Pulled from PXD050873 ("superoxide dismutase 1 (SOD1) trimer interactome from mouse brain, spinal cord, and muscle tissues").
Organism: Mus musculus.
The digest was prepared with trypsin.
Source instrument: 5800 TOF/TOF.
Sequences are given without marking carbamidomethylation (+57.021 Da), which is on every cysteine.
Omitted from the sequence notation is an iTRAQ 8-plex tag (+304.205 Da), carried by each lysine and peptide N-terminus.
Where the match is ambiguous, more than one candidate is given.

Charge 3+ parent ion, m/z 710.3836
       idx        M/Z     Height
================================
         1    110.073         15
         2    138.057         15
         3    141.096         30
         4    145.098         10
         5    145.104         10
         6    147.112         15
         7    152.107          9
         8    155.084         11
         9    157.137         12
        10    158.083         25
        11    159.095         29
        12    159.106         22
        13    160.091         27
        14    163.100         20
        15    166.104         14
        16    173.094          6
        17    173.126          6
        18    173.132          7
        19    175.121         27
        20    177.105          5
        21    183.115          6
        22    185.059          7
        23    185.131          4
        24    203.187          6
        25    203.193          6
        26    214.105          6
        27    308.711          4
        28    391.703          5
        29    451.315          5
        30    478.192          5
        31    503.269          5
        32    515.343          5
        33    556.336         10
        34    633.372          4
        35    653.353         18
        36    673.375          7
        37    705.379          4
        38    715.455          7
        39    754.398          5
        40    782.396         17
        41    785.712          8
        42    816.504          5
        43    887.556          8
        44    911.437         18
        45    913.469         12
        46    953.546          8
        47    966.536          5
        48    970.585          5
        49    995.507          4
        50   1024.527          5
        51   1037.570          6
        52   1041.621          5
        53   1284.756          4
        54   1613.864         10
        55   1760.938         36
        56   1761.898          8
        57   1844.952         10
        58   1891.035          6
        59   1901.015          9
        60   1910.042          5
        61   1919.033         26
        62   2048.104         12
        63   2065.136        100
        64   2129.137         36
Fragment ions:
y1: 175.12
y4: 515.34
y6: 715.46
y7: 816.50
y8: 887.56
b3: 653.35
b4: 782.40
b5: 911.44
b6: 1024.53
y10-CH4SO: 1041.62
y15-CH4SO: 1613.86
a4: 754.40
prec: 2129.14
Possible identities:
* FSNEEIAM(+15.99)ATVTALRR, 90%
PTMs: oxidation on M8; Elemental formula: C84[13C]7H153N26[15N]O29S; Precursor mass error: +1.7 ppm; Bond coverage: 9 of 15; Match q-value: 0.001; Measured neutral mass: 2128.129 Da; Order not fixed by the main ion series: F1-N3, A7-M8, V11-T12, A13-R15